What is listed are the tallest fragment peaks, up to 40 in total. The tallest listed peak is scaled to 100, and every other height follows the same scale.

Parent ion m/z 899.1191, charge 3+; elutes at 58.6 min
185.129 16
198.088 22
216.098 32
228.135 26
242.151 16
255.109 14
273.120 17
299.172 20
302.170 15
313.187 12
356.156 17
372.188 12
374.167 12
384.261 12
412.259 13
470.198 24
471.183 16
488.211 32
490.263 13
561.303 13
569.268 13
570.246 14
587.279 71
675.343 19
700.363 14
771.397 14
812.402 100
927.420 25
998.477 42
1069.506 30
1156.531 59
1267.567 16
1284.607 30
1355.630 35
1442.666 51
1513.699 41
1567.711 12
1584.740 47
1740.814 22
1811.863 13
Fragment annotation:
mz,ion
490.263,y4+
561.303,y5+
675.343,y6+
812.402,y7+
1069.506,y10+
1156.531,y11+
1355.630,y13+
1442.666,y14+
1513.699,y15+
1584.740,y16+
1740.814,y18+
1811.863,y19+
216.098,b2+
273.120,b3+
374.167,b4+
488.211,b5+
587.279,b6+
700.363,b7+
771.397,b8+
372.188,y3-NH3+
1267.567,y12-NH3+
1567.711,y16-NH3+
198.088,b2-H2O+
255.109,b3-H2O+
356.156,b4-H2O+
470.198,b5-H2O+
471.183,b5-NH3+
569.268,b6-H2O+
185.129,internal-IA
228.135,internal-AGV
242.151,internal-LAG
299.172,internal-AGVA
313.187,internal-ALAG
Potential peptides:
- (cam)-ASGTNVIALAGVAASAQSAADHNATVDR: 75%
Observed mass: 2694.335 Da

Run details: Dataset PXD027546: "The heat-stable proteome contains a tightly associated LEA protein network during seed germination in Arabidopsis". The biological source of the sample is Arabidopsis thaliana. The sample: strain: Col-0; genotype: wild type; extract: heat-stable protein fraction. Enzyme used for proteolysis: trypsin. Setup: Q Exactive HF, HCD.